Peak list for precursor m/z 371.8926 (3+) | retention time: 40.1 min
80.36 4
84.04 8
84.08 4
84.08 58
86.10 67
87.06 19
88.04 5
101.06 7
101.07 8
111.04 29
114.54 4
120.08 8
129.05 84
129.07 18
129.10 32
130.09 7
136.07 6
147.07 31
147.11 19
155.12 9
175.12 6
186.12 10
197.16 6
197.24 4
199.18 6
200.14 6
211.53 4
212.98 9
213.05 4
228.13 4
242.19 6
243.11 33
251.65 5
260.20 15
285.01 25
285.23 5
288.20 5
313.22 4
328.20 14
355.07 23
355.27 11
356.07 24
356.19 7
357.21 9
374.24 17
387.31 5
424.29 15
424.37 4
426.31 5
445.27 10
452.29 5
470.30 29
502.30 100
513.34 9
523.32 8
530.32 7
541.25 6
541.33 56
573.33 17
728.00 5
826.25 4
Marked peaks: y1 +K at 147.11, y2 +L at 260.20, y3 +N at 374.24, y4 +A at 445.27, y5 +G at 502.30, y5++ at 251.65, y6 +A at 573.33, b2 +KL at 242.19, b3 +L at 355.27, b4 +D at 470.30, b5 +A at 541.33, y1-H2O at 129.10, y1-NH3 at 130.09, y3-NH3 at 357.21, b4-H2O at 452.29, b5-H2O at 523.32, a5 at 513.34, int. GAN at 243.11, imm. K-NH3 at 84.08, imm. L/I at 86.10, imm. N at 87.06, imm. D at 88.04
Candidates, best first:
- KLLDAAGANLK (prob. 99%)
Molecular formula: C49H88N14O15
Precursor mass error: +0.5 ppm
Matched intensity: 55%
Backbone bonds with an ion: 9 of 10
Source protein: Glyoxylate reductase/hydroxypyruvate reductase (GRHPR, F1MB84)
Organism: Bos taurus
Order not fixed by the main ion series: K1-L2

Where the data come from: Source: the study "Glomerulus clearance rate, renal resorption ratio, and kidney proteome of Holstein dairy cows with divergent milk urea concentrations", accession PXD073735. The material is from Bos taurus. Recorded for this sample: strain: German Holstein; material: kidney cortex and medulla; medium: total mixed ration, 15% crude protein. Digest: trypsin. The data come from Q Exactive HF.